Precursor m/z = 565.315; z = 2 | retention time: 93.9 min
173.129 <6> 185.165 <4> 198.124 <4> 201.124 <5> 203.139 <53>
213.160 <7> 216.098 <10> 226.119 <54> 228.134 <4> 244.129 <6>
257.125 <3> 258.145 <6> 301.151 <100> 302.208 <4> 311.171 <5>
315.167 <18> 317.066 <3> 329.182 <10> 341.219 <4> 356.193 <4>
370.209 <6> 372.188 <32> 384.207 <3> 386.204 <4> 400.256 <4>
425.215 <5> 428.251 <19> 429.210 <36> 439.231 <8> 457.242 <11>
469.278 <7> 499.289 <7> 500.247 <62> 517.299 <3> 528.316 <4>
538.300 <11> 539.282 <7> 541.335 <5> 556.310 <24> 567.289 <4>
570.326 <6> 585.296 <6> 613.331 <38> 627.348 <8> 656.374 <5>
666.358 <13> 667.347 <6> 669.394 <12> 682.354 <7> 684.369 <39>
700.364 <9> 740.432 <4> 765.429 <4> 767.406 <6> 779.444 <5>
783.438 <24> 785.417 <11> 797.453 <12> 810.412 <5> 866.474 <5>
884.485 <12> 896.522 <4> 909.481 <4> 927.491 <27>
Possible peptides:
1) (carb)-TVGAGAISQVLA [fairly high]
PTMs: carbamylation on the N-terminus; Theoretical neutral mass: 1128.6139 Da; Backbone bonds with an ion: 9 of 11; Taxon: Dehalococcoides mccartyi; Order not fixed by the main ion series: T1-V2, L11-A12
Ion assignments:
  173.129 internal IS-CO
  185.165 internal VL-CO
  201.124 internal IS
  203.139 y2
  213.160 internal VL
  216.098 internal SQ
  226.119 b2-H2O
  228.134 internal QV
  244.129 b2
  257.125 internal GAGA
  301.151 b3
  302.208 y3
  311.171 internal ISQ-H2O
  315.167 internal SQV
  329.182 internal ISQ
  341.219 internal QVL
  372.188 b4
  428.251 internal ISQV
  429.210 b5
  499.289 y5-H2O
  500.247 b6
  517.299 y5
  556.310 parent-H2O^2
  613.331 b7
  682.354 b8-H2O
  700.364 b8
  740.432 y8-H2O
  810.412 b9-H2O
  909.481 b10-H2O
  927.491 b10

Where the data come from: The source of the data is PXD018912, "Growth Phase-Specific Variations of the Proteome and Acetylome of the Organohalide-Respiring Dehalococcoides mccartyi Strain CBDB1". The sample originates from Dehalococcoides mccartyi CBDB1. Experimental condition: strain: CBDB1; material: cells; medium: carbonate-buffered synthetic medium with acetate, hydrogen and 1,2,3-trichlorobenzene. Digestion: trypsin.